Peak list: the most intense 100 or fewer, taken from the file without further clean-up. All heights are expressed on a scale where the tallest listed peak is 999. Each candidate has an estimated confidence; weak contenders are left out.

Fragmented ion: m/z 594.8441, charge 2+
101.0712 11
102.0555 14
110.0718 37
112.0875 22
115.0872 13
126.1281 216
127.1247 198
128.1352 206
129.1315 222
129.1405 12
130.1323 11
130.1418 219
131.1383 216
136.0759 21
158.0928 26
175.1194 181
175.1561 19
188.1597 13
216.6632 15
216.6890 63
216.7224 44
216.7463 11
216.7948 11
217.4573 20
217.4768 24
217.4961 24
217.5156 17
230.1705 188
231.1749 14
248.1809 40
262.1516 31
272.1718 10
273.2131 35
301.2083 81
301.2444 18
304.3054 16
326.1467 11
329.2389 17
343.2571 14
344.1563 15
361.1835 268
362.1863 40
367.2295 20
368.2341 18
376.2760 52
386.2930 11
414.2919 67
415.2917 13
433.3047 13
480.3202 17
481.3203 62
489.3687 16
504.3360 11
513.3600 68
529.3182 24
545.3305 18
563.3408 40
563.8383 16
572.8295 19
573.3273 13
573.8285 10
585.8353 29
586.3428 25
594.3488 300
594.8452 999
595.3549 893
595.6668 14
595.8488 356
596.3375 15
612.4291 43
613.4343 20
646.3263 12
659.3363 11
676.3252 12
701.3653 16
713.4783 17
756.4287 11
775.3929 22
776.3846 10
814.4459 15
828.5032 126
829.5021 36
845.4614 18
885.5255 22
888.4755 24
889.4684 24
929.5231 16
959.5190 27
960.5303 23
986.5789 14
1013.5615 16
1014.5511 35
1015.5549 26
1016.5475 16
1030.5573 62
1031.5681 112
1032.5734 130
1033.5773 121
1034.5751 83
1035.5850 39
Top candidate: [+229.1629]-AIVVTDGER
Estimated confidence: 0.99
Other candidates: n/a
Modified residues: a TMT 6/10/11-plex tag on the N-terminus | Chemical formula: C48[13C]4H90N13[15N]O17 | Cleavages seen: 8 of 8 | Organism: Rattus norvegicus | Precursor neutral mass: 1187.674 Da
Fragment annotation: y1 at 175.1194; y3 at 361.1835; y6 at 676.3252; y7 at 775.3929; y8 at 888.4755; b1 at 301.2083; b2 at 414.2919; b3 at 513.3600; b4 at 612.4291; b5 at 713.4783; b6 at 828.5032; b7 at 885.5255; y1-NH3 at 158.0928; y3-NH3 at 344.1563; a1 at 273.2131; a2 at 386.2930; prec-H2O 2+ at 585.8353; prec 2+ at 594.8452; immonium E at 102.0555; immonium R-NH3 at 112.0875; intact tag at 230.1705; tag reporter at 126.1281; tag reporter at 127.1247; tag reporter at 128.1352; tag reporter at 129.1315; tag reporter at 129.1405; tag reporter at 130.1323; tag reporter at 130.1418; tag reporter at 131.1383; intact tag iso1 at 231.1749; y3 iso1 at 362.1863; b2 iso1 at 415.2917; b4 iso1 at 613.4343; b6 iso1 at 829.5021

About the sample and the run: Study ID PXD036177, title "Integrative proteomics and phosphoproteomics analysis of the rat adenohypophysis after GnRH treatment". The sample analysed here came from Rattus norvegicus. Conditions of this sample: material: adenohypophysis; multiplexed conditions: negative control and GnRH (gonadorelin) treated. Digestion of the proteins employed trypsin. Acquisition: HCD on Q Exactive HF.